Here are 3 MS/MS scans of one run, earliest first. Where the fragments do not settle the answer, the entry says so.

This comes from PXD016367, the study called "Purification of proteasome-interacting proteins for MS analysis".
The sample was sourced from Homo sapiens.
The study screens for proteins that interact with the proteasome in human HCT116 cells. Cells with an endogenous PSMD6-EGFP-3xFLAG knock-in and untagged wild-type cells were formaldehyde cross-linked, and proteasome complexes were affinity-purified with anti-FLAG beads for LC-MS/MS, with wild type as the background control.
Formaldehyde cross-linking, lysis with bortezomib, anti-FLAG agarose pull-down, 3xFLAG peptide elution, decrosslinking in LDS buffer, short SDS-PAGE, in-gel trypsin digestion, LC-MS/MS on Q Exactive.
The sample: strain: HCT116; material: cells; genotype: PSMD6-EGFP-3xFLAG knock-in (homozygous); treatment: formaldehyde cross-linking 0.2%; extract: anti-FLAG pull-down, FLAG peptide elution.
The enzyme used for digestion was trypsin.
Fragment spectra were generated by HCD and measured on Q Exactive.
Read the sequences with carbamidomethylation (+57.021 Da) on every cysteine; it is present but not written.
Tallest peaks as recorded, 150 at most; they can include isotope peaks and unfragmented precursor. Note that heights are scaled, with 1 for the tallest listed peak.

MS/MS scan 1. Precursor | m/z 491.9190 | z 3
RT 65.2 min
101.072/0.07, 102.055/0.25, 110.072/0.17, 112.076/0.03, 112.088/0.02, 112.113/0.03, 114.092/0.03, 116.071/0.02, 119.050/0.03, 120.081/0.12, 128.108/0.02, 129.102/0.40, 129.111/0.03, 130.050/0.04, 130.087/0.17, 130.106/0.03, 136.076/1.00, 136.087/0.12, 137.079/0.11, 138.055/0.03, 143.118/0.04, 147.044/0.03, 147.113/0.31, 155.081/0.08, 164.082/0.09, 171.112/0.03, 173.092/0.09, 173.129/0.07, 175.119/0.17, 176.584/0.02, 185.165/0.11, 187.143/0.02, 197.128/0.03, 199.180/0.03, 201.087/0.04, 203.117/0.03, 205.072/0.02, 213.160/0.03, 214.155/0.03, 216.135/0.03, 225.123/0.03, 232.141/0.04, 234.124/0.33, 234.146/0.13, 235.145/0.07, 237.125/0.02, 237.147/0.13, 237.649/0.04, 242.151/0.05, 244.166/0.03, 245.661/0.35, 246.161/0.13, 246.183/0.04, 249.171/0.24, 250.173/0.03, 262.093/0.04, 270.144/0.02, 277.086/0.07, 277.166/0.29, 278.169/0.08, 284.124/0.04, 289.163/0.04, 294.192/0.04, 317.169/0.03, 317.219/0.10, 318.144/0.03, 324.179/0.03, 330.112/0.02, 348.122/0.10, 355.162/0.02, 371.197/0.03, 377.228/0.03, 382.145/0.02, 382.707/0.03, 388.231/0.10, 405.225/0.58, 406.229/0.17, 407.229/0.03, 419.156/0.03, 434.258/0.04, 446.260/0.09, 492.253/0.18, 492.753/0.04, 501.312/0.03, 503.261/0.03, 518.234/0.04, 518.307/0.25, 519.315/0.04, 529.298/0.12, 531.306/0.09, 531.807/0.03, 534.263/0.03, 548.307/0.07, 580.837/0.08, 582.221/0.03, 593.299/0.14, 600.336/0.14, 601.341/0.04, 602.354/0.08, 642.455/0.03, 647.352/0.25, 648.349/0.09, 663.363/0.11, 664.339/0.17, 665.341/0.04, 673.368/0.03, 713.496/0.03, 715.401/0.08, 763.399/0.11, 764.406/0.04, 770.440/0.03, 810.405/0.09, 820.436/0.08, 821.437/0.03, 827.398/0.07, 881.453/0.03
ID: (+26.02)-IHQIEYAM(+15.99)EAVK (very likely)
Bond coverage: 10 of 11 | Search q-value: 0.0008 | Source protein: Proteasome subunit alpha type-1 (PSMA1, P25786) | Neutral mass: 1472.735 Da
Assignments: 101.072 is immonium Q | 102.055 is immonium E | 110.072 is immonium H | 112.113 is a1 | 129.102 is y1-18 | 130.087 is y1-17 | 136.076 is immonium Y | 137.079 is immonium Y M+1 | 143.118 is AV-28 internal | 147.113 is y1 | 171.112 is AV internal | 173.092 is EA-28 internal | 201.087 is EA internal | 203.117 is b3^2+ | 214.155 is QI-28 internal | 242.151 is QI internal | 246.183 is y2 | 249.171 is a2 | 250.173 is a2 M+1 | 277.086 is M(+15.99)E internal | 277.166 is b2 | 278.169 is b2 M+1 | 317.219 is y3 | 324.179 is b5^2+ | 330.112 is AM(+15.99)E-18 internal | 348.122 is AM(+15.99)E internal | 377.228 is a3 | 382.145 is YAM(+15.99) internal | 405.225 is b3 | 406.229 is b3 M+1 | 407.229 is b3 M+2 | 446.260 is y4 | 518.307 is b4 | 519.315 is b4 M+1 | 529.298 is y5-64 | 593.299 is y5 | 600.336 is y6-64 | 601.341 is y6-64 M+1 | 647.352 is b5 | 648.349 is b5 M+1 | 664.339 is y6 | 665.341 is y6 M+1 | 763.399 is y7-64 | 764.406 is y7-64 M+1 | 810.405 is b6 | 827.398 is y7 | 881.453 is b7

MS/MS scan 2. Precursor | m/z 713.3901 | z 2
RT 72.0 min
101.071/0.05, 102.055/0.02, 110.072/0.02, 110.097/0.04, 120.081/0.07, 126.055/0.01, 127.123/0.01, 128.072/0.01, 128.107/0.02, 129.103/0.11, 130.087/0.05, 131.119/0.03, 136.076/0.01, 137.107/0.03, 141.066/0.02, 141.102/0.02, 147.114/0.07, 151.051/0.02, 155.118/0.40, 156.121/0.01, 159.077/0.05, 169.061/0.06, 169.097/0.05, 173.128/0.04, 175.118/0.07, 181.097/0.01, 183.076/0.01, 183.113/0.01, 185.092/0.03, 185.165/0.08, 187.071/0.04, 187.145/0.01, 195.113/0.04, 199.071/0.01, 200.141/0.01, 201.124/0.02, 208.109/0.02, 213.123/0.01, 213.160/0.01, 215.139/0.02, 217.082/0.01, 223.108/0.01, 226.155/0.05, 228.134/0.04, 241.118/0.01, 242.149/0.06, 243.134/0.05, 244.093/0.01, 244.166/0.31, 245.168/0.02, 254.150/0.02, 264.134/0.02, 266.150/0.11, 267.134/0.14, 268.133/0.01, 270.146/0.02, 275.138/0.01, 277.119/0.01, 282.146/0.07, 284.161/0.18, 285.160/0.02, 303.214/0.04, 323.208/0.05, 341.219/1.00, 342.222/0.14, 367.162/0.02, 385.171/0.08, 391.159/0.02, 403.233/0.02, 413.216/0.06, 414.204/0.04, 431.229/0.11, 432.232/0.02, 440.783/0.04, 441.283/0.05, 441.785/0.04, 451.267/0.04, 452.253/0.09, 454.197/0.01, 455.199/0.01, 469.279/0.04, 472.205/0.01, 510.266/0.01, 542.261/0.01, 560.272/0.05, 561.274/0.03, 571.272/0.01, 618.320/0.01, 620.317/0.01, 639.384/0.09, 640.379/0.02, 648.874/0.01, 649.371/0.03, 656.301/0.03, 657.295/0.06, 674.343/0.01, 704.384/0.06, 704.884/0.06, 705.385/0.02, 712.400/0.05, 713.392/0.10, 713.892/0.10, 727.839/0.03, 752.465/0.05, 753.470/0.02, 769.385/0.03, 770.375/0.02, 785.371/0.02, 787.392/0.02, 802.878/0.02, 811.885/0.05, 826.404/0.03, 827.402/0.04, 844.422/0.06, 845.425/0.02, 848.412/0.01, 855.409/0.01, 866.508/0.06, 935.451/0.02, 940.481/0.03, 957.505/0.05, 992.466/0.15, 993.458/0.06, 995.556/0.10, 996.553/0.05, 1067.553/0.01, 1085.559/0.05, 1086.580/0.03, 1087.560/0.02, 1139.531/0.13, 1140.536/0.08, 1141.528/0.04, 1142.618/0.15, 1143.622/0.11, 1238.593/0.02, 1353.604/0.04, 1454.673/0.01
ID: (+26.02)-EKFENLGIQPPK (very likely)
Bond coverage: 10 of 11 | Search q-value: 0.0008 | Source protein: 26S proteasome regulatory subunit 6A (PSMC3, P17980) | Neutral mass: 1424.766 Da
Assignments: 101.071 is immonium Q | 102.055 is immonium E | 120.081 is immonium F | 128.072 is a1 | 129.103 is y1-18 | 130.087 is y1-17 | 147.114 is y1 | 195.113 is PP internal | 200.141 is NL-28 internal | 226.155 is y2-18 | 228.134 is NL internal | 242.149 is IQ internal | 244.093 is EN internal | 244.166 is y2 | 245.168 is y2 M+1 | 266.150 is b2-18 | 267.134 is b2-17 | 277.119 is FE internal | 284.161 is b2 | 323.208 is y3-18 | 341.219 is y3 | 342.222 is y3 M+1 | 391.159 is FEN internal | 403.233 is a3 | 413.216 is b3-18 | 414.204 is b3-17 | 431.229 is b3 | 432.232 is b3 M+1 | 451.267 is y4-18 | 452.253 is y4-17 | 469.279 is y4 | 542.261 is b4-18 | 560.272 is b4 | 561.274 is b4 M+1 | 639.384 is y6 | 656.301 is b5-18 | 657.295 is b5-17 | 704.384 is precursor-18^2+ | 704.884 is precursor-18^2+ M+1 | 705.385 is precursor-18^2+ M+2 | 713.392 is precursor^2+ | 713.892 is precursor^2+ M+1 | 752.465 is y7 | 753.470 is y7 M+1 | 769.385 is b6-18 | 770.375 is b6-17 | 787.392 is b6 | 826.404 is b7-18 | 827.402 is b7-17 | 844.422 is b7 | 845.425 is b7 M+1 | 866.508 is y8 | 940.481 is b8-17 | 957.505 is b8 | 995.556 is y9 | 996.553 is y9 M+1 | 1067.553 is b9-18 | 1085.559 is b9 | 1142.618 is y10 | 1143.622 is y10 M+1

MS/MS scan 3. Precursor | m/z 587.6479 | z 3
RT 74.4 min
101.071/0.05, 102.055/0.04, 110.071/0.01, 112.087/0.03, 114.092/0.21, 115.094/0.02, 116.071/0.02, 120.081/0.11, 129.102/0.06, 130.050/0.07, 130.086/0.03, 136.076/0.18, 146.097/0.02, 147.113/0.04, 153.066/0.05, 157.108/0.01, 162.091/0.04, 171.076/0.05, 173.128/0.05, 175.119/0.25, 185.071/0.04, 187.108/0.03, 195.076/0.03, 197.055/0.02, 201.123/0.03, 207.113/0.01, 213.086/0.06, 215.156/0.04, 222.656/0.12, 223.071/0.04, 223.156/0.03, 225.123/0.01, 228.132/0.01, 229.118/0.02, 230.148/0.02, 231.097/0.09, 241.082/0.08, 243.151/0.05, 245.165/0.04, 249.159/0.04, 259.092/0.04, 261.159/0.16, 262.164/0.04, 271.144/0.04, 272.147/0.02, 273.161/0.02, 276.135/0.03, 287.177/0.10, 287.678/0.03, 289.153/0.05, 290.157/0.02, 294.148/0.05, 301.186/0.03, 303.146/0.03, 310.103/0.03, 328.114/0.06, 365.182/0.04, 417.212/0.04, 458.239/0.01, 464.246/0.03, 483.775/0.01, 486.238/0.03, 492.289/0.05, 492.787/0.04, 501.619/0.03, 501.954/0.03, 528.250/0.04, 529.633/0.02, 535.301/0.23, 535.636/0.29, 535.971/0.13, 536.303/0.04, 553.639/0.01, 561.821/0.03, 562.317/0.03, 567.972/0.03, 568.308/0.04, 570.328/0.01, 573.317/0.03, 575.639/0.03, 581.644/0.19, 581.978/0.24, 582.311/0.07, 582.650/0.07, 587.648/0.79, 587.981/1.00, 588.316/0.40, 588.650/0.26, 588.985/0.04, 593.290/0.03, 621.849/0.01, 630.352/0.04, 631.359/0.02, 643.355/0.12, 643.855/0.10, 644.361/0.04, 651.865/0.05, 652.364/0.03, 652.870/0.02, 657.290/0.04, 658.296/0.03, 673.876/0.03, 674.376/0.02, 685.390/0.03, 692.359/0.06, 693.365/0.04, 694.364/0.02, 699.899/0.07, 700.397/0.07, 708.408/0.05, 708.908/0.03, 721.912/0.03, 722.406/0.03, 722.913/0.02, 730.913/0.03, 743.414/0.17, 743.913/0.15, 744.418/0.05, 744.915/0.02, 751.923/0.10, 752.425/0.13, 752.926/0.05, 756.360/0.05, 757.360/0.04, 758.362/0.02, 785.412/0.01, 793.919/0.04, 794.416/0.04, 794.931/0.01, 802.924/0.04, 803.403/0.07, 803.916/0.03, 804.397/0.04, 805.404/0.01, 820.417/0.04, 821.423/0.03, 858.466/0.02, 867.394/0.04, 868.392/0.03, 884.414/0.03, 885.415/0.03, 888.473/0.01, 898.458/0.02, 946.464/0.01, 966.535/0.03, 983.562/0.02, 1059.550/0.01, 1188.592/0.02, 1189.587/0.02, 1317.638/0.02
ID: (+42.01)-DTSLYRPALEELRR (toss-up)
Neutral mass: 1759.922 Da
Assignments: 102.055 is immonium E | 112.087 is immonium R-17 | 130.050 is a1 | 136.076 is immonium Y | 157.108 is y1-18 | 175.119 is y1 | 222.656 is y3^2+ | 223.156 is y3^2+ M+1 | 231.097 is a2 | 241.082 is b2-18 | 259.092 is b2 | 287.177 is y4^2+ | 287.678 is y4^2+ M+1 | 328.114 is b3-18 | 483.775 is y8-17^2+ | 492.289 is y8^2+ | 492.787 is y8^2+ M+1 | 501.619 is y12^3+ | 501.954 is y12^3+ M+1 | 535.301 is y13^3+ | 535.636 is y13^3+ M+1 | 535.971 is y13^3+ M+2 | 536.303 is y13^3+ M+3 | 561.821 is y9-17^2+ | 562.317 is y9-17^2+ M+1 | 570.328 is y9^2+ | 581.644 is precursor-18^3+ | 581.978 is precursor-17^3+ | 582.311 is precursor-17^3+ M+1 | 582.650 is precursor-17^3+ M+2 | 587.648 is precursor^3+ | 587.981 is precursor^3+ M+1 | 588.316 is precursor^3+ M+2 | 588.650 is precursor^3+ M+3 | 643.355 is y10-17^2+ | 643.855 is y10-17^2+ M+1 | 644.361 is y10-17^2+ M+2 | 651.865 is y10^2+ | 652.364 is y10^2+ M+1 | 652.870 is y10^2+ M+2 | 699.899 is y11-17^2+ | 700.397 is y11-17^2+ M+1 | 708.408 is y11^2+ | 708.908 is y11^2+ M+1 | 743.414 is y12-17^2+ | 743.913 is y12-17^2+ M+1 | 744.418 is y12-17^2+ M+2 | 744.915 is y12-17^2+ M+3 | 751.923 is y12^2+ | 752.425 is y12^2+ M+1 | 752.926 is y12^2+ M+2 | 793.919 is b13^2+ | 794.416 is b13^2+ M+1 | 946.464 is b8 | 966.535 is y8-17 | 983.562 is y8 | 1059.550 is b9 | 1188.592 is b10 | 1189.587 is b10 M+1 | 1317.638 is b11